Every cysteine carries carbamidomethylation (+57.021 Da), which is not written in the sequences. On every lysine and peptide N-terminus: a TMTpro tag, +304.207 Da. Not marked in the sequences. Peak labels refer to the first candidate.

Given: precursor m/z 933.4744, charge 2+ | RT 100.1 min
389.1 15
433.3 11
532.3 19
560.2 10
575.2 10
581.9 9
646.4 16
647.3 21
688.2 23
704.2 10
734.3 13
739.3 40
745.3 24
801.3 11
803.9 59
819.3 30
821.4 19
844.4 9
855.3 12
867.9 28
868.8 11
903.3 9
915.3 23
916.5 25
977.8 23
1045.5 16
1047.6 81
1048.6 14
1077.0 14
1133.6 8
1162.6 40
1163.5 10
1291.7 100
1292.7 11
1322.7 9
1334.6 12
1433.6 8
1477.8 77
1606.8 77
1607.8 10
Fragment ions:
ion	m/z
y3 +EQL	389.1
y4 +W	575.2
y5 +E	704.2
y6 +D	819.3
y8 +LL	1045.5
y11 +DSS	1334.6
y12 +V	1433.6
b1 +Q	433.3
b2 +V	532.3
b3 +D	647.3
b4 +S	734.3
b5 +S	821.4
b7 +LL	1047.6
b8 +D	1162.6
b9 +E	1291.7
b10 +W	1477.8
b11 +E	1606.8
y6-H2O	801.3
y7-NH3	915.3
b6-H2O	916.5
b7 isotope	1048.6
b8 isotope	1163.5
b9 isotope	1292.7
b11 isotope	1607.8
ID: QVDSSLLDEWEQL
Probability: 99%
Alternatives: none close
Mods: only the fixed ones; Formula: C76[13C]7H129N17[15N]2O29; Monoisotopic mass: 1864.9379 Da; Precursor error: -2.0 ppm; Intensity explained: 69%; Neutral mass: 1864.934 Da; Termini: one end was not made by the enzyme

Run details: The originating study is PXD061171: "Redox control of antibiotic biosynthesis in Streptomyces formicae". Sampled organism(s): Streptomyces formicae. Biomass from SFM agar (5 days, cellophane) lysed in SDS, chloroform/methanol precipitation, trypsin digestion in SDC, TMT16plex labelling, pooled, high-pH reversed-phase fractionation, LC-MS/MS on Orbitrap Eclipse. Sample conditions: material: whole-cell biomass; medium: SFM agar; time: 5 days growth. Peptides were produced with trypsin as the protease. Instrument and fragmentation method: Orbitrap Eclipse, CID. Low-resolution MS/MS; allow 0.5 m/z on fragment masses.